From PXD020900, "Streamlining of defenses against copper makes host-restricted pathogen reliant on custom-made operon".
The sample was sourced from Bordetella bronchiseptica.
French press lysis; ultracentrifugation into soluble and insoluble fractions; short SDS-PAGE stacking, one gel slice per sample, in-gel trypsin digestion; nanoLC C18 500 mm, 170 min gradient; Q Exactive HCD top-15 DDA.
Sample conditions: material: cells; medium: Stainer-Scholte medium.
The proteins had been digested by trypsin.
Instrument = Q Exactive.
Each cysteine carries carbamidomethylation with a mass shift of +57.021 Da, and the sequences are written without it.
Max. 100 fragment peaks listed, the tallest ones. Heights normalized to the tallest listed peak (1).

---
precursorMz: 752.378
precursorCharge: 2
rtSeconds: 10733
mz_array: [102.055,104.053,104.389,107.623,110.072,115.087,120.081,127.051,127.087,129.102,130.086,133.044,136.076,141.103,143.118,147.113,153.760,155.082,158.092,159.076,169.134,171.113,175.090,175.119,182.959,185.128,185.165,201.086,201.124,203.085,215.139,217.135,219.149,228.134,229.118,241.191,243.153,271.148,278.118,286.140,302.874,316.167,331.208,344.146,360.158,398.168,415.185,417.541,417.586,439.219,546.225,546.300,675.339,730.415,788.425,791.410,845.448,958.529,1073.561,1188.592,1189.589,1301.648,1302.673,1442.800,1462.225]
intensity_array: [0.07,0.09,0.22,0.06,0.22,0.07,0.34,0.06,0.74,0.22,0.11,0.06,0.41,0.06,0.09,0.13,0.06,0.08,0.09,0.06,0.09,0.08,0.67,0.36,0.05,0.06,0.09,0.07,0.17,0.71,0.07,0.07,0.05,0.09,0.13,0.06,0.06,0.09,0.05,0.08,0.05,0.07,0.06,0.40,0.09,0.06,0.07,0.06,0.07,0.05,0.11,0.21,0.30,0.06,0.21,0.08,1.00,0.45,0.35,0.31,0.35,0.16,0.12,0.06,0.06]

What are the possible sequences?
AMLDDLGLENTGVR (prob. 99%)

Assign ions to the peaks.
102.055 is immonium E | 104.053 is immonium M | 143.118 is internal-LG-CO | 158.092 is y1-NH3 | 159.076 is internal-TG | 171.113 is internal-LG | 175.090 is a2 | 175.119 is y1 | 201.124 is internal-LD-CO | 203.085 is b2 | 229.118 is internal-LD | 286.140 is internal-DLG | 316.167 is b3 | 331.208 is y3 | 344.146 is internal-LDD | 360.158 is internal-MLD | 546.225 is b5 | 546.300 is y5 | 675.339 is y6 | 788.425 is y7 | 845.448 is y8 | 958.529 is y9 | 1073.561 is y10 | 1188.592 is y11 | 1189.589 is y11 M+1

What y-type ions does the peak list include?
y1, y3, y5, y6, y7, y8, y9, y10 and y11.